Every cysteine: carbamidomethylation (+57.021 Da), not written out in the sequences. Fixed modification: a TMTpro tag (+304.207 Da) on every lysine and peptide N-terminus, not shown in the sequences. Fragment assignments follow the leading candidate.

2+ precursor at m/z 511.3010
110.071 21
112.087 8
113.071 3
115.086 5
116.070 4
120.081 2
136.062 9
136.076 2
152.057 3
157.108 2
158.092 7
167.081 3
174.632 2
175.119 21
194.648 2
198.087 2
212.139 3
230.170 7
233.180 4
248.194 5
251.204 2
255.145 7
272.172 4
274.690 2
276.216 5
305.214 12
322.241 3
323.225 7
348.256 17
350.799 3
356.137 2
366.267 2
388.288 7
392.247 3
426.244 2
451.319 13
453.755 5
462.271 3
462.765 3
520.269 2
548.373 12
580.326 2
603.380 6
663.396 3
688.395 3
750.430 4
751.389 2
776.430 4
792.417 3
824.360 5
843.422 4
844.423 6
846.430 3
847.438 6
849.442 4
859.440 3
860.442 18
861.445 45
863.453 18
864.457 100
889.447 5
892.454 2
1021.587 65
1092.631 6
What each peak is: 175.119 -> y1, 272.172 -> y2, 663.396 -> b4, 750.430 -> b5, 157.108 -> y1-H2O, 158.092 -> y1-NH3, 255.145 -> y2-NH3, 548.373 -> a3, 112.087 -> immonium R-NH3, 305.214 -> intact tag
Peptide: ISASSPR
Confidence in the match: doubtful
Other contenders: TLSGSPR (doubtful); STIGSPR (doubtful); SLSGTPR (doubtful)
Neutral mass: 1020.587 Da

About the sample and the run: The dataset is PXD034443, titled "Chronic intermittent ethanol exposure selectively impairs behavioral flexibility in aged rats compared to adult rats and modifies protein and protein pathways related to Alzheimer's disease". Taxonomy: Rattus norvegicus. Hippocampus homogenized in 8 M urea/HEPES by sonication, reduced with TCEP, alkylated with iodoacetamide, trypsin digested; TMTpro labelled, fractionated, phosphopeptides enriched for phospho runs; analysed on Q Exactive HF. Experimental condition: material: hippocampus; time: aged (70 weeks old at start); extract: phosphopeptide enrichment; tmt mix: ethanol gavage and water gavage rats; fraction: 4. The digest was prepared with trypsin. Source instrument: Q Exactive HF.